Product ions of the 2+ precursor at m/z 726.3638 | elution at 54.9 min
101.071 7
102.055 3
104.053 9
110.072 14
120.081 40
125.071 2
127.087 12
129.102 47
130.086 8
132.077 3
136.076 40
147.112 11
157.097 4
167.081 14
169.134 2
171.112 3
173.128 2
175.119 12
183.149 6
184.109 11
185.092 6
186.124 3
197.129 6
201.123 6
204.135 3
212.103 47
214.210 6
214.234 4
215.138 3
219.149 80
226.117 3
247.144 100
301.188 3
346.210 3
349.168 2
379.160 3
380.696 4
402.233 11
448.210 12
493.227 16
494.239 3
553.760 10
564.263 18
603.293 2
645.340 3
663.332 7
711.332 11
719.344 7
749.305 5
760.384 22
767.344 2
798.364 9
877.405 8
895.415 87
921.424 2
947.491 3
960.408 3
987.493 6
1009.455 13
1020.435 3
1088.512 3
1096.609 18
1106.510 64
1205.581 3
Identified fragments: y1+ +K = 147.11 | y3+ +SD = 349.17 | y5+ +GS = 493.23 | y6+ +A = 564.26 | y7+ +F = 711.33 | y8+ +S = 798.36 | y9+ +P = 895.42 | y9++ = 448.21 | y10+ +N = 1009.46 | y11+ +P = 1106.51 | y11++ = 553.76 | y12+ +V = 1205.58 | y12++ = 603.29 | b2+ +VF = 247.14 | b3+ +V = 346.21 | y1-H2O+ = 129.10 | y1-NH3+ = 130.09 | y9-H2O+ = 877.41 | y11-H2O+ = 1088.51 | a2+ = 219.15 | int(PS-CO) = 157.10 | int(PS-H2O) = 167.08 | int(VP-CO) = 169.13 | int(PN-CO) = 184.11 | int(PS) = 185.09 | int(VP) = 197.13 | int(PN) = 212.10 | immonium F = 120.08
Hits:
  VFVPNPSFAGSSDK - 99%
Modifications: none; Elemental formula: C66H98N16O21; Theoretical neutral mass: 1450.7092 Da; Source protein: Endonuclease/exonuclease/phosphatase domain-containing protein (DPMN_046475, A0A9D4D6V4); Neutral mass: 1450.713 Da

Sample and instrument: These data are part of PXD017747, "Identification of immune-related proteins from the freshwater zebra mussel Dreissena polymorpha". Biological source: Dreissena polymorpha. The enzyme used for digestion was trypsin. The spectra were recorded on Q Exactive HF.